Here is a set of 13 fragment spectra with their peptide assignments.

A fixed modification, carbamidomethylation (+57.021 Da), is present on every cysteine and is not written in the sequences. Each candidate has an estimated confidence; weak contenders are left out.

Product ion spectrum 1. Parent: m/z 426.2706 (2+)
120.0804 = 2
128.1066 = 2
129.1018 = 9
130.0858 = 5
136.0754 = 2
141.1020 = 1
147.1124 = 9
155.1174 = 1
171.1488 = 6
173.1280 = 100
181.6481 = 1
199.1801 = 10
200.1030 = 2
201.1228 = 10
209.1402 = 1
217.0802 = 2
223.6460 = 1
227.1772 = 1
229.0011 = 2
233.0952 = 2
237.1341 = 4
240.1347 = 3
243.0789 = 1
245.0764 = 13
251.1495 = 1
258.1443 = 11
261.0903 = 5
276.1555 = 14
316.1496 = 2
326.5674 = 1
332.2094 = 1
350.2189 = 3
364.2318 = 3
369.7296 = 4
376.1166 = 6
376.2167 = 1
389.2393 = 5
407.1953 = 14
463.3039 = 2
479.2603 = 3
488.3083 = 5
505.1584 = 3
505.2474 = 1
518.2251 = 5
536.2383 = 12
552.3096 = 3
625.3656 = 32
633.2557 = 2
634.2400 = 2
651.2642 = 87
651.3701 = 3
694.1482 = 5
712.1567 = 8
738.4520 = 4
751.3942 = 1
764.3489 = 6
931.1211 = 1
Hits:
#1 IIHVLEK, probability 0.99
PTMs: none
Formula: C40H70N10O10
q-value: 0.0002
Residues the ladder does not order: none
Fragment assignments:
120.0804 = 2 = ?
128.1066 = 2 = ?
129.1018 = 9 = y1-H2O
130.0858 = 5 = y1-NH3
136.0754 = 2 = ?
141.1020 = 1 = ?
147.1124 = 9 = y1
155.1174 = 1 = ?
171.1488 = 6 = ?
173.1280 = 100 = ?
181.6481 = 1 = ?
199.1801 = 10 = a2
200.1030 = 2 = ?
201.1228 = 10 = ?
209.1402 = 1 = ?
217.0802 = 2 = ?
223.6460 = 1 = ?
227.1772 = 1 = b2
229.0011 = 2 = ?
233.0952 = 2 = ?
237.1341 = 4 = ?
240.1347 = 3 = ?
243.0789 = 1 = ?
245.0764 = 13 = ?
251.1495 = 1 = ?
258.1443 = 11 = y2-H2O
261.0903 = 5 = ?
276.1555 = 14 = y2
316.1496 = 2 = ?
326.5674 = 1 = ?
332.2094 = 1 = ?
350.2189 = 3 = int IHV
364.2318 = 3 = b3
369.7296 = 4 = y6^2+
376.1166 = 6 = ?
376.2167 = 1 = ?
389.2393 = 5 = y3
407.1953 = 14 = ?
463.3039 = 2 = b4
479.2603 = 3 = int HVLE
488.3083 = 5 = y4
505.1584 = 3 = ?
505.2474 = 1 = ?
518.2251 = 5 = ?
536.2383 = 12 = ?
552.3096 = 3 = ?
625.3656 = 32 = y5
633.2557 = 2 = ?
634.2400 = 2 = ?
651.2642 = 87 = ?
651.3701 = 3 = ?
694.1482 = 5 = ?
712.1567 = 8 = ?
738.4520 = 4 = y6
751.3942 = 1 = ?
764.3489 = 6 = ?
931.1211 = 1 = ?

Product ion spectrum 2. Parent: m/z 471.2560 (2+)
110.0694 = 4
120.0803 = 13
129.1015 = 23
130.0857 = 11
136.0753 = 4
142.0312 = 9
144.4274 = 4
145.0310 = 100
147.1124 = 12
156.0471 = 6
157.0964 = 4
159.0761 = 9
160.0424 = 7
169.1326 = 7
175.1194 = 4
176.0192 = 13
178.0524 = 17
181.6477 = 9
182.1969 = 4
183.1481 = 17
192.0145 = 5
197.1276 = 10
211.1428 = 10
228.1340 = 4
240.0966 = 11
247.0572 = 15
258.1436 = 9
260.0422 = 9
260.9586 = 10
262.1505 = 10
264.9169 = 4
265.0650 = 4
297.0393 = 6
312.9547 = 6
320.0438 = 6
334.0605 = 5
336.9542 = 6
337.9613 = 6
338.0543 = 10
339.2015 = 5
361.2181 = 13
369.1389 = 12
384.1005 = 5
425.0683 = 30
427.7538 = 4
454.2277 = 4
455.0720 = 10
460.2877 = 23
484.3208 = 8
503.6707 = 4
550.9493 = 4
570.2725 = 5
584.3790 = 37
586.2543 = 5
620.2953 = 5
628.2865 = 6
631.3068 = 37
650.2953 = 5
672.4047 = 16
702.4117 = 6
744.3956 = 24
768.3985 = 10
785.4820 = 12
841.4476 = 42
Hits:
#1 [Gln->pyro-Glu]-QQEIVVSR, probability 0.90
PTMs: cyclisation to pyroglutamate on the N-terminus
Formula: C40H68N12O14
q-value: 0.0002
Residues the ladder does not order: Q1-Q2
Fragment assignments:
110.0694 = 4 = ?
120.0803 = 13 = ?
129.1015 = 23 = ?
130.0857 = 11 = ?
136.0753 = 4 = ?
142.0312 = 9 = ?
144.4274 = 4 = ?
145.0310 = 100 = ?
147.1124 = 12 = ?
156.0471 = 6 = ?
157.0964 = 4 = ?
159.0761 = 9 = ?
160.0424 = 7 = ?
169.1326 = 7 = ?
175.1194 = 4 = y1
176.0192 = 13 = ?
178.0524 = 17 = ?
181.6477 = 9 = ?
182.1969 = 4 = ?
183.1481 = 17 = ?
192.0145 = 5 = ?
197.1276 = 10 = ?
211.1428 = 10 = ?
228.1340 = 4 = ?
240.0966 = 11 = b2
247.0572 = 15 = ?
258.1436 = 9 = ?
260.0422 = 9 = ?
260.9586 = 10 = ?
262.1505 = 10 = y2
264.9169 = 4 = ?
265.0650 = 4 = ?
297.0393 = 6 = ?
312.9547 = 6 = ?
320.0438 = 6 = ?
334.0605 = 5 = ?
336.9542 = 6 = ?
337.9613 = 6 = ?
338.0543 = 10 = ?
339.2015 = 5 = ?
361.2181 = 13 = y3
369.1389 = 12 = b3
384.1005 = 5 = ?
425.0683 = 30 = ?
427.7538 = 4 = ?
454.2277 = 4 = ?
455.0720 = 10 = ?
460.2877 = 23 = y4
484.3208 = 8 = ?
503.6707 = 4 = ?
550.9493 = 4 = ?
570.2725 = 5 = ?
584.3790 = 37 = ?
586.2543 = 5 = ?
620.2953 = 5 = ?
628.2865 = 6 = ?
631.3068 = 37 = ?
650.2953 = 5 = ?
672.4047 = 16 = ?
702.4117 = 6 = y6
744.3956 = 24 = ?
768.3985 = 10 = ?
785.4820 = 12 = ?
841.4476 = 42 = ?

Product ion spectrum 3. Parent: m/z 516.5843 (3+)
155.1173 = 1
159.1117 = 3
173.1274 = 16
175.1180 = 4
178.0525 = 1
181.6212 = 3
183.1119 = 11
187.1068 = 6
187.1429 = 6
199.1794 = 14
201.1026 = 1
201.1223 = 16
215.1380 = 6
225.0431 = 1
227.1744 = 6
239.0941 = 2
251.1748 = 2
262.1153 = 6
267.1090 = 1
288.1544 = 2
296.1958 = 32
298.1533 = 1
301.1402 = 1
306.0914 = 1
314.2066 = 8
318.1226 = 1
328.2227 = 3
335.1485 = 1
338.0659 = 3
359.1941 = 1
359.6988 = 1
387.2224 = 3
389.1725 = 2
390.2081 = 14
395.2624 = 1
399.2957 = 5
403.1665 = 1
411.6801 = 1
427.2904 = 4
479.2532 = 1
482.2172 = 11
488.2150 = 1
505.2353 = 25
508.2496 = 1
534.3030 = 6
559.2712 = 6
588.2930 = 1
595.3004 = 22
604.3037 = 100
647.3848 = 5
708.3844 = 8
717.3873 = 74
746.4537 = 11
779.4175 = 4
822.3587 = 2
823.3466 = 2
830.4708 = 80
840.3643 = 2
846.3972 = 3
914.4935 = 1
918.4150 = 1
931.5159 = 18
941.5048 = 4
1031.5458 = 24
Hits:
#1 EHKMDQAIIFCR, probability 0.90
PTMs: only the fixed ones
Formula: C66H106N20O19S2
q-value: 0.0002
Residues the ladder does not order: E1-H2, K3-Q6
Fragment assignments:
155.1173 = 1 = ?
159.1117 = 3 = ?
173.1274 = 16 = ?
175.1180 = 4 = y1
178.0525 = 1 = ?
181.6212 = 3 = ?
183.1119 = 11 = ?
187.1068 = 6 = ?
187.1429 = 6 = ?
199.1794 = 14 = ?
201.1026 = 1 = ?
201.1223 = 16 = ?
215.1380 = 6 = ?
225.0431 = 1 = ?
227.1744 = 6 = ?
239.0941 = 2 = ?
251.1748 = 2 = ?
262.1153 = 6 = ?
267.1090 = 1 = b2
288.1544 = 2 = ?
296.1958 = 32 = ?
298.1533 = 1 = y4^2+
301.1402 = 1 = ?
306.0914 = 1 = ?
314.2066 = 8 = ?
318.1226 = 1 = y2-NH3
328.2227 = 3 = ?
335.1485 = 1 = y2
338.0659 = 3 = ?
359.1941 = 1 = ?
359.6988 = 1 = ?
387.2224 = 3 = ?
389.1725 = 2 = ?
390.2081 = 14 = ?
395.2624 = 1 = ?
399.2957 = 5 = ?
403.1665 = 1 = ?
411.6801 = 1 = b7-H2O^2+
427.2904 = 4 = ?
479.2532 = 1 = ?
482.2172 = 11 = y3
488.2150 = 1 = ?
505.2353 = 25 = ?
508.2496 = 1 = ?
534.3030 = 6 = ?
559.2712 = 6 = ?
588.2930 = 1 = ?
595.3004 = 22 = y4
604.3037 = 100 = ?
647.3848 = 5 = ?
708.3844 = 8 = y5
717.3873 = 74 = ?
746.4537 = 11 = ?
779.4175 = 4 = y6
822.3587 = 2 = b7-H2O
823.3466 = 2 = b7-NH3
830.4708 = 80 = ?
840.3643 = 2 = b7
846.3972 = 3 = ?
914.4935 = 1 = ?
918.4150 = 1 = ?
931.5159 = 18 = ?
941.5048 = 4 = ?
1031.5458 = 24 = ?

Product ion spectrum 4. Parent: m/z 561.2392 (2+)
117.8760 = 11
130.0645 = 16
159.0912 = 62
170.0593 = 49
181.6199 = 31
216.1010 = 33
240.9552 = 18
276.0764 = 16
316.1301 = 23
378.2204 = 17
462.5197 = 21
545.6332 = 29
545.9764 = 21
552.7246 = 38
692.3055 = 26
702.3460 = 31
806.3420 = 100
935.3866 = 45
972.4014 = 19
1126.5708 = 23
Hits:
#1 WENGECAQK, probability 0.90
PTMs: only the fixed ones
Formula: C46H68N14O17S
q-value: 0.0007
Residues the ladder does not order: G4-K9
Fragment assignments:
117.8760 = 11 = ?
130.0645 = 16 = ?
159.0912 = 62 = immonium W
170.0593 = 49 = ?
181.6199 = 31 = ?
216.1010 = 33 = ?
240.9552 = 18 = ?
276.0764 = 16 = ?
316.1301 = 23 = b2
378.2204 = 17 = ?
462.5197 = 21 = ?
545.6332 = 29 = ?
545.9764 = 21 = ?
552.7246 = 38 = parent-NH3^2+
692.3055 = 26 = y6
702.3460 = 31 = ?
806.3420 = 100 = y7
935.3866 = 45 = y8
972.4014 = 19 = ?
1126.5708 = 23 = ?

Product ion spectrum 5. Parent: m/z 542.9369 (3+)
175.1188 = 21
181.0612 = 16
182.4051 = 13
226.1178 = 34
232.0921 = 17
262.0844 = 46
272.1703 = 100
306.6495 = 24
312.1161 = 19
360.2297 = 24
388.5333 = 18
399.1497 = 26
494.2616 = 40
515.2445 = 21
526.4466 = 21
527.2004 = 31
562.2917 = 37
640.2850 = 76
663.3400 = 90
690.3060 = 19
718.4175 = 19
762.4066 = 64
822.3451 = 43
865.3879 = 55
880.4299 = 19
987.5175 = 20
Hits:
#1 M[Oxidation]HNQIPQVTSDGKR, probability 0.99
PTMs: oxidation on M1
Formula: C66H111N23O23S
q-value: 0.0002
Residues the ladder does not order: M1-Q4, P6-Q7, S10-D11, G12-K13
Fragment assignments:
175.1188 = 21 = y1
181.0612 = 16 = ?
182.4051 = 13 = ?
226.1178 = 34 = int PQ
232.0921 = 17 = ?
262.0844 = 46 = ?
272.1703 = 100 = ?
306.6495 = 24 = ?
312.1161 = 19 = ?
360.2297 = 24 = y3
388.5333 = 18 = ?
399.1497 = 26 = ?
494.2616 = 40 = y9^2+
515.2445 = 21 = ?
526.4466 = 21 = ?
527.2004 = 31 = b4
562.2917 = 37 = y5
640.2850 = 76 = b5
663.3400 = 90 = y6
690.3060 = 19 = ?
718.4175 = 19 = ?
762.4066 = 64 = y7
822.3451 = 43 = ?
865.3879 = 55 = b7
880.4299 = 19 = ?
987.5175 = 20 = y9

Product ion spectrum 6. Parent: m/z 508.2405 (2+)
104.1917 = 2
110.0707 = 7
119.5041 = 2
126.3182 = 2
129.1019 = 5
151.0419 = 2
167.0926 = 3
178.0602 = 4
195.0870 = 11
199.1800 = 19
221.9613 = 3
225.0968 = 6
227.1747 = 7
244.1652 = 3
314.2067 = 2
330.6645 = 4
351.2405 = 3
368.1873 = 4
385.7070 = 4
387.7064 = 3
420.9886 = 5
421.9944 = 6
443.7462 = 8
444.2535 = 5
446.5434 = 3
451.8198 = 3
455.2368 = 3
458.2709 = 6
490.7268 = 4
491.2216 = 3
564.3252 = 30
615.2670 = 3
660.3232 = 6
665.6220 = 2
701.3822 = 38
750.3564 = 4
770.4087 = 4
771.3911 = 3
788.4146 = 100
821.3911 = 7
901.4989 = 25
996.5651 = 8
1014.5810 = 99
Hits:
#1 GHAFAQCPK, probability 0.90
PTMs: only the fixed ones
Formula: C44H66N14O12S
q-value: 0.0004
Residues the ladder does not order: G1-H2, F4-C7, P8-K9
Fragment assignments:
104.1917 = 2 = ?
110.0707 = 7 = immonium H
119.5041 = 2 = ?
126.3182 = 2 = ?
129.1019 = 5 = y1-H2O
151.0419 = 2 = ?
167.0926 = 3 = a2
178.0602 = 4 = ?
195.0870 = 11 = b2
199.1800 = 19 = ?
221.9613 = 3 = ?
225.0968 = 6 = ?
227.1747 = 7 = ?
244.1652 = 3 = y2
314.2067 = 2 = ?
330.6645 = 4 = ?
351.2405 = 3 = ?
368.1873 = 4 = ?
385.7070 = 4 = ?
387.7064 = 3 = ?
420.9886 = 5 = ?
421.9944 = 6 = ?
443.7462 = 8 = ?
444.2535 = 5 = ?
446.5434 = 3 = ?
451.8198 = 3 = ?
455.2368 = 3 = ?
458.2709 = 6 = ?
490.7268 = 4 = ?
491.2216 = 3 = ?
564.3252 = 30 = ?
615.2670 = 3 = ?
660.3232 = 6 = ?
665.6220 = 2 = ?
701.3822 = 38 = ?
750.3564 = 4 = y6
770.4087 = 4 = ?
771.3911 = 3 = ?
788.4146 = 100 = ?
821.3911 = 7 = y7
901.4989 = 25 = ?
996.5651 = 8 = ?
1014.5810 = 99 = ?

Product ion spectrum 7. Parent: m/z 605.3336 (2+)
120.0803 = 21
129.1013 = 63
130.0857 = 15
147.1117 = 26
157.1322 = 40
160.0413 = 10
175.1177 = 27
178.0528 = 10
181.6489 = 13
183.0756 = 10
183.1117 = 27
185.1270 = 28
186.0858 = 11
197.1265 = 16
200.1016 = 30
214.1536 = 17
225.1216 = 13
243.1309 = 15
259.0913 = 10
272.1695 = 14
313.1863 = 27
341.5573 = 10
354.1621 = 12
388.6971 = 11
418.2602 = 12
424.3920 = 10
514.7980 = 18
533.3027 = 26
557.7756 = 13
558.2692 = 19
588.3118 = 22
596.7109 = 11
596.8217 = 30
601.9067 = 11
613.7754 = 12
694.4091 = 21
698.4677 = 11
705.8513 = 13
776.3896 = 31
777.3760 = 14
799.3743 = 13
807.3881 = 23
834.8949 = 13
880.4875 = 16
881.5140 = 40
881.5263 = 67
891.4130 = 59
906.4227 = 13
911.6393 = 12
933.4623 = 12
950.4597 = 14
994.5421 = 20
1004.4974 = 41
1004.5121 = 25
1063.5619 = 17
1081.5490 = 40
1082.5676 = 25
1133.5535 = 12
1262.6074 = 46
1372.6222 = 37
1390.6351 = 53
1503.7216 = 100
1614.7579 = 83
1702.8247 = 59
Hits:
#1 KSNWYLGTIK, probability 0.90
PTMs: none
Formula: C57H88N14O15
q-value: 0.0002
Residues the ladder does not order: Y5-L6, G7-T8
Fragment assignments:
120.0803 = 21 = ?
129.1013 = 63 = y1-H2O
130.0857 = 15 = y1-NH3
147.1117 = 26 = y1
157.1322 = 40 = ?
160.0413 = 10 = ?
175.1177 = 27 = ?
178.0528 = 10 = ?
181.6489 = 13 = ?
183.0756 = 10 = ?
183.1117 = 27 = ?
185.1270 = 28 = ?
186.0858 = 11 = ?
197.1265 = 16 = ?
200.1016 = 30 = ?
214.1536 = 17 = ?
225.1216 = 13 = ?
243.1309 = 15 = ?
259.0913 = 10 = ?
272.1695 = 14 = ?
313.1863 = 27 = ?
341.5573 = 10 = ?
354.1621 = 12 = ?
388.6971 = 11 = ?
418.2602 = 12 = y4
424.3920 = 10 = ?
514.7980 = 18 = ?
533.3027 = 26 = ?
557.7756 = 13 = ?
558.2692 = 19 = ?
588.3118 = 22 = ?
596.7109 = 11 = ?
596.8217 = 30 = parent-NH3^2+
601.9067 = 11 = ?
613.7754 = 12 = ?
694.4091 = 21 = y6
698.4677 = 11 = ?
705.8513 = 13 = ?
776.3896 = 31 = ?
777.3760 = 14 = ?
799.3743 = 13 = ?
807.3881 = 23 = ?
834.8949 = 13 = ?
880.4875 = 16 = y7
881.5140 = 40 = ?
881.5263 = 67 = ?
891.4130 = 59 = ?
906.4227 = 13 = ?
911.6393 = 12 = ?
933.4623 = 12 = b8-NH3
950.4597 = 14 = b8
994.5421 = 20 = y8
1004.4974 = 41 = ?
1004.5121 = 25 = ?
1063.5619 = 17 = b9
1081.5490 = 40 = y9
1082.5676 = 25 = ?
1133.5535 = 12 = ?
1262.6074 = 46 = ?
1372.6222 = 37 = ?
1390.6351 = 53 = ?
1503.7216 = 100 = ?
1614.7579 = 83 = ?
1702.8247 = 59 = ?

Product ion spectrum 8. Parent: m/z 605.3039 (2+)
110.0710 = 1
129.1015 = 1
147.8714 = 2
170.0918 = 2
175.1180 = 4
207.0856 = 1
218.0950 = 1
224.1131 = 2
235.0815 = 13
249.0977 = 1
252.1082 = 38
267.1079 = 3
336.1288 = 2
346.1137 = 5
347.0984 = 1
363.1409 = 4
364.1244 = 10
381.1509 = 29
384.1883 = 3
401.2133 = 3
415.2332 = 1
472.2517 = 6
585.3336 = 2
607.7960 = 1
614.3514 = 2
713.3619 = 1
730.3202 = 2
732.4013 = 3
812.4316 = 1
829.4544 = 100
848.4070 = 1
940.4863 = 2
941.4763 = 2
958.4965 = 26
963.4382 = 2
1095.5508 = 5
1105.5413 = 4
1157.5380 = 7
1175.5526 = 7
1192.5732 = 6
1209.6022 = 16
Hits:
#1 NHEPFIAPER, probability 0.99
PTMs: none
Formula: C54H80N16O16
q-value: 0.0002
Residues the ladder does not order: P8-E9
Fragment assignments:
110.0710 = 1 = immonium H
129.1015 = 1 = ?
147.8714 = 2 = ?
170.0918 = 2 = ?
175.1180 = 4 = y1
207.0856 = 1 = ?
218.0950 = 1 = ?
224.1131 = 2 = a2
235.0815 = 13 = b2-NH3
249.0977 = 1 = int HE-H2O
252.1082 = 38 = b2
267.1079 = 3 = int HE
336.1288 = 2 = ?
346.1137 = 5 = ?
347.0984 = 1 = ?
363.1409 = 4 = b3-H2O
364.1244 = 10 = b3-NH3
381.1509 = 29 = b3
384.1883 = 3 = y3-NH3
401.2133 = 3 = y3
415.2332 = 1 = y7^2+
472.2517 = 6 = y4
585.3336 = 2 = y5
607.7960 = 1 = ?
614.3514 = 2 = ?
713.3619 = 1 = ?
730.3202 = 2 = ?
732.4013 = 3 = y6
812.4316 = 1 = y7-NH3
829.4544 = 100 = y7
848.4070 = 1 = ?
940.4863 = 2 = y8-H2O
941.4763 = 2 = y8-NH3
958.4965 = 26 = y8
963.4382 = 2 = ?
1095.5508 = 5 = y9
1105.5413 = 4 = ?
1157.5380 = 7 = ?
1175.5526 = 7 = ?
1192.5732 = 6 = ?
1209.6022 = 16 = parent

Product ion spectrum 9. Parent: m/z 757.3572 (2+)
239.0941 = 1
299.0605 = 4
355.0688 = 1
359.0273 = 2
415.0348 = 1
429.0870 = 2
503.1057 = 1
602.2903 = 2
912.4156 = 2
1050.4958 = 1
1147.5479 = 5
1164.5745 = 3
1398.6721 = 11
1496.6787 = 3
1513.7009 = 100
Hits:
#1 DYAPPPRDYTYR, probability 0.90
PTMs: none
Formula: C69H96N18O21
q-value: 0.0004
Residues the ladder does not order: Y2-A3, P4-D8, Y9-R12
Fragment assignments:
239.0941 = 1 = ?
299.0605 = 4 = ?
355.0688 = 1 = ?
359.0273 = 2 = ?
415.0348 = 1 = ?
429.0870 = 2 = ?
503.1057 = 1 = ?
602.2903 = 2 = y4
912.4156 = 2 = b8
1050.4958 = 1 = y8-NH3
1147.5479 = 5 = y9-NH3
1164.5745 = 3 = y9
1398.6721 = 11 = y11
1496.6787 = 3 = ?
1513.7009 = 100 = parent

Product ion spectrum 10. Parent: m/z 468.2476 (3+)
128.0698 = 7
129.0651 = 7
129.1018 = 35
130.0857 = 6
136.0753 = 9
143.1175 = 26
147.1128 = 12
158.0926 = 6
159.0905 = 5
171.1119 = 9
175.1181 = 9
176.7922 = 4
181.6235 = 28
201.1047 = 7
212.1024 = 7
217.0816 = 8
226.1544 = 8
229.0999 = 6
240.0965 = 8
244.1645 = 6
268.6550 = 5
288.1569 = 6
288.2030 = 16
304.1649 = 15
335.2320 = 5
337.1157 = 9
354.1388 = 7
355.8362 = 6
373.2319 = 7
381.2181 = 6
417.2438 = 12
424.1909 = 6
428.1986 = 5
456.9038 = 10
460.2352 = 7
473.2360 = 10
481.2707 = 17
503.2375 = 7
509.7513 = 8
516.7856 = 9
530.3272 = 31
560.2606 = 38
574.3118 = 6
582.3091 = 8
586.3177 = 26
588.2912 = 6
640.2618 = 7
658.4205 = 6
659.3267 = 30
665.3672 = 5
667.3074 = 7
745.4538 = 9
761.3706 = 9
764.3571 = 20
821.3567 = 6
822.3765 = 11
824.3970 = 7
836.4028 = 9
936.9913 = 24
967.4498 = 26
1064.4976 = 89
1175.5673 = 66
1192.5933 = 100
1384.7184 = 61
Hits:
#1 QQNASESKLELR, probability 0.99
PTMs: none
Formula: C57H99N19O22
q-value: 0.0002
Residues the ladder does not order: Q1-N3, S5-E6
Fragment assignments:
128.0698 = 7 = ?
129.0651 = 7 = ?
129.1018 = 35 = ?
130.0857 = 6 = ?
136.0753 = 9 = ?
143.1175 = 26 = ?
147.1128 = 12 = ?
158.0926 = 6 = y1-NH3
159.0905 = 5 = ?
171.1119 = 9 = ?
175.1181 = 9 = y1
176.7922 = 4 = ?
181.6235 = 28 = ?
201.1047 = 7 = ?
212.1024 = 7 = ?
217.0816 = 8 = ?
226.1544 = 8 = ?
229.0999 = 6 = ?
240.0965 = 8 = b2-NH3
244.1645 = 6 = ?
268.6550 = 5 = ?
288.1569 = 6 = ?
288.2030 = 16 = y2
304.1649 = 15 = ?
335.2320 = 5 = ?
337.1157 = 9 = ?
354.1388 = 7 = b3-NH3
355.8362 = 6 = ?
373.2319 = 7 = y6^2+
381.2181 = 6 = ?
417.2438 = 12 = y3
424.1909 = 6 = b4-H2O
428.1986 = 5 = b8-H2O^2+
456.9038 = 10 = ?
460.2352 = 7 = ?
473.2360 = 10 = ?
481.2707 = 17 = y8^2+
503.2375 = 7 = ?
509.7513 = 8 = ?
516.7856 = 9 = y9^2+
530.3272 = 31 = y4
560.2606 = 38 = ?
574.3118 = 6 = ?
582.3091 = 8 = ?
586.3177 = 26 = ?
588.2912 = 6 = ?
640.2618 = 7 = b6-H2O
658.4205 = 6 = y5
659.3267 = 30 = ?
665.3672 = 5 = ?
667.3074 = 7 = ?
745.4538 = 9 = y6
761.3706 = 9 = ?
764.3571 = 20 = ?
821.3567 = 6 = ?
822.3765 = 11 = ?
824.3970 = 7 = ?
836.4028 = 9 = ?
936.9913 = 24 = ?
967.4498 = 26 = ?
1064.4976 = 89 = ?
1175.5673 = 66 = ?
1192.5933 = 100 = ?
1384.7184 = 61 = ?

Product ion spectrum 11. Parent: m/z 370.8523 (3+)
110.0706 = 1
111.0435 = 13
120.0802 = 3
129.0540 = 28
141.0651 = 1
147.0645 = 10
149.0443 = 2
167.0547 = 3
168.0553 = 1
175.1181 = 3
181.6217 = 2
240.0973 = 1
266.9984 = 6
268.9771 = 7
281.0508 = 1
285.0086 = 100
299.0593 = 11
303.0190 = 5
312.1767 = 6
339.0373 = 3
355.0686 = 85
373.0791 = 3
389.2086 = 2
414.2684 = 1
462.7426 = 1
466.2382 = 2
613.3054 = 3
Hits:
#1 ADFPRPDHR, probability 0.90
PTMs: none
Formula: C48H71N17O14
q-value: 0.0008
Residues the ladder does not order: A1-D2, P4-D7
Fragment assignments:
110.0706 = 1 = immonium H
111.0435 = 13 = ?
120.0802 = 3 = immonium F
129.0540 = 28 = ?
141.0651 = 1 = ?
147.0645 = 10 = ?
149.0443 = 2 = ?
167.0547 = 3 = ?
168.0553 = 1 = ?
175.1181 = 3 = y1
181.6217 = 2 = ?
240.0973 = 1 = ?
266.9984 = 6 = ?
268.9771 = 7 = ?
281.0508 = 1 = ?
285.0086 = 100 = ?
299.0593 = 11 = ?
303.0190 = 5 = ?
312.1767 = 6 = y2
339.0373 = 3 = ?
355.0686 = 85 = ?
373.0791 = 3 = ?
389.2086 = 2 = y6^2+
414.2684 = 1 = ?
462.7426 = 1 = y7^2+
466.2382 = 2 = ?
613.3054 = 3 = ?

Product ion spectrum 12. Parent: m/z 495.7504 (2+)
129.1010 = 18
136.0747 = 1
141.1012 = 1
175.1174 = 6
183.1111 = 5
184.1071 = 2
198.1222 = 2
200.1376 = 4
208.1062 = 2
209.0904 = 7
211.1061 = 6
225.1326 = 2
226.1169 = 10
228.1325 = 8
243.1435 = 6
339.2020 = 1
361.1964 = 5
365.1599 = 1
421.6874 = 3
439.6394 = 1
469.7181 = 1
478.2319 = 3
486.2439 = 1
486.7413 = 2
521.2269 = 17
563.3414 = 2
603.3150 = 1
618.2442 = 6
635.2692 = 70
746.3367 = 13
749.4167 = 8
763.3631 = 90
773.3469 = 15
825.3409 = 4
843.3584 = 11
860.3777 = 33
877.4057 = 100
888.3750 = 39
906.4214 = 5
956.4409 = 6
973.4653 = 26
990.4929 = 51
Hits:
#1 INKNCWR, probability 0.99
PTMs: only the fixed ones
Formula: C42H67N15O11S
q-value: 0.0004
Residues the ladder does not order: none
Fragment assignments:
129.1010 = 18 = ?
136.0747 = 1 = ?
141.1012 = 1 = ?
175.1174 = 6 = y1
183.1111 = 5 = ?
184.1071 = 2 = ?
198.1222 = 2 = ?
200.1376 = 4 = a2
208.1062 = 2 = ?
209.0904 = 7 = ?
211.1061 = 6 = b2-NH3
225.1326 = 2 = ?
226.1169 = 10 = ?
228.1325 = 8 = b2
243.1435 = 6 = int NK
339.2020 = 1 = b3-NH3
361.1964 = 5 = y2
365.1599 = 1 = ?
421.6874 = 3 = ?
439.6394 = 1 = ?
469.7181 = 1 = ?
478.2319 = 3 = ?
486.2439 = 1 = ?
486.7413 = 2 = parent-H2O^2+
521.2269 = 17 = y3
563.3414 = 2 = ?
603.3150 = 1 = ?
618.2442 = 6 = y4-NH3
635.2692 = 70 = y4
746.3367 = 13 = y5-NH3
749.4167 = 8 = ?
763.3631 = 90 = y5
773.3469 = 15 = ?
825.3409 = 4 = ?
843.3584 = 11 = ?
860.3777 = 33 = y6-NH3
877.4057 = 100 = y6
888.3750 = 39 = ?
906.4214 = 5 = ?
956.4409 = 6 = ?
973.4653 = 26 = ?
990.4929 = 51 = parent

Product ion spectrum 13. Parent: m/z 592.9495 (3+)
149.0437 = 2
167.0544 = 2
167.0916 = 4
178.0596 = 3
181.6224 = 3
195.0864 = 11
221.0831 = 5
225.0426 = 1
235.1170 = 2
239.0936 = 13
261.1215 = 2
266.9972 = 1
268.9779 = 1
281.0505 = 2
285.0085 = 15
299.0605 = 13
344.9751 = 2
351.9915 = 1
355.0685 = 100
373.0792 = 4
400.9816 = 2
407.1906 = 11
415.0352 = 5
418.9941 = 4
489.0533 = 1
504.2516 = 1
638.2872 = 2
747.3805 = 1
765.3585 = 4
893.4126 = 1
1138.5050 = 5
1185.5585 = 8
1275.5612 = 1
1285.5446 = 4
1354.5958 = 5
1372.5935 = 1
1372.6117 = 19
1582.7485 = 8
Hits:
#1 GHPIPHGGMQGGFGGQSR, probability 0.90
PTMs: none
Formula: C75H113N27O22S
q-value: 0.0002
Residues the ladder does not order: G1-H2, P3-I4, G7-M9, G11-F13, G14-R18
Fragment assignments:
149.0437 = 2 = ?
167.0544 = 2 = ?
167.0916 = 4 = a2
178.0596 = 3 = ?
181.6224 = 3 = ?
195.0864 = 11 = b2
221.0831 = 5 = ?
225.0426 = 1 = ?
235.1170 = 2 = ?
239.0936 = 13 = ?
261.1215 = 2 = ?
266.9972 = 1 = ?
268.9779 = 1 = ?
281.0505 = 2 = ?
285.0085 = 15 = ?
299.0605 = 13 = ?
344.9751 = 2 = ?
351.9915 = 1 = ?
355.0685 = 100 = ?
373.0792 = 4 = ?
400.9816 = 2 = ?
407.1906 = 11 = ?
415.0352 = 5 = ?
418.9941 = 4 = ?
489.0533 = 1 = ?
504.2516 = 1 = y5
638.2872 = 2 = y13^2+
747.3805 = 1 = ?
765.3585 = 4 = y8
893.4126 = 1 = y9
1138.5050 = 5 = y12
1185.5585 = 8 = ?
1275.5612 = 1 = y13
1285.5446 = 4 = ?
1354.5958 = 5 = y14-H2O
1372.5935 = 1 = ?
1372.6117 = 19 = y14
1582.7485 = 8 = y16

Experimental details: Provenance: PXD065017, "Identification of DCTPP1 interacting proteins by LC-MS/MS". Sample species: Homo sapiens. Protease used: trypsin. Instrument = Orbitrap Eclipse. The peak lists were processed by MaxQuant, which moves fragments of known charge to their 1+ m/z.